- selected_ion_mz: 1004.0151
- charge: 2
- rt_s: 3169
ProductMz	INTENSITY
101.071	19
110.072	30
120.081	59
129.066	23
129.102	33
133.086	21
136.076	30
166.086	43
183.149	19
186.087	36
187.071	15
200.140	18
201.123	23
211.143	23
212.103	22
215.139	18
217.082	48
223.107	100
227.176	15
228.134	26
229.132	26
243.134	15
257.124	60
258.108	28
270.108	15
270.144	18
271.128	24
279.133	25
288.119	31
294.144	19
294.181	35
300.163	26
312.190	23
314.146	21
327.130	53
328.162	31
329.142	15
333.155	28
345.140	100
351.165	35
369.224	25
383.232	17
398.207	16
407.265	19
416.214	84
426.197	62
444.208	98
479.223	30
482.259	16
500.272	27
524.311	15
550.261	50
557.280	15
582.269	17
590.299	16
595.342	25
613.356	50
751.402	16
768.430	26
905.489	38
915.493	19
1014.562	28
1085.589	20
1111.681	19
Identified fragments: y1 at 166.086, y2 at 223.107, y3 at 294.144, y4 at 351.165, y6 at 479.223, y7 at 550.261, b2 at 217.082, b3 at 288.119, b4 at 345.140, b5 at 444.208, y4-H2O at 333.155, b3-H2O at 270.108, b4-H2O at 327.130, b5-H2O at 426.197, a5 at 416.214, GAG internal at 186.087, AGV internal at 228.134, AGAG internal at 257.124, EAG internal at 258.108, PLT-H2O internal at 294.181, PLT internal at 312.190, immonium Q at 101.071, immonium F at 120.081
Match: SEAGVPLTISQQFVAGAGAGF - 99%
PTMs: none
Elemental formula: C90H139N23O29
Matched intensity: 54%
Cleavages seen: 10 of 20
Precursor neutral mass: 2006.016 Da
Cleavage: one end was not made by the enzyme
Residues whose order the peaks leave open: S1-E2, P6-V14, G16-A17

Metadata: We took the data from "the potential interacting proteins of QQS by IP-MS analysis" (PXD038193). The sample was obtained from Arabidopsis thaliana. Sample details: material: anthers; time: flower stage 12-15; genotype: QQS overexpression (35S:QQS-Flag); extract: anti-FLAG immunoprecipitation. Protease: trypsin. How were the spectra acquired? On LTQ, using HCD.